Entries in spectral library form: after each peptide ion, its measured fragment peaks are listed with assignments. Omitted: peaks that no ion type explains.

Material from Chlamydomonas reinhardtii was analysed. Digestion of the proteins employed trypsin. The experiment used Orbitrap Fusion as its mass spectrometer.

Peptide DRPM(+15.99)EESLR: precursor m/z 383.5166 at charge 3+
(175.119 82) y1
(255.108 97) b2-NH3
(272.136 72) b2
(288.203 27) y2
(351.177 23) b3-H2O
(362.184 55) prec-CH4SO+++
(375.235 100) y3
(452.225 30) b4-CH4SO
(504.277 32) y4
(516.223 23) b4
(615.309 27) y5-H2O
(617.268 22) a5
(633.322 17) y5
(645.267 24) b5
Est. probability: 0.99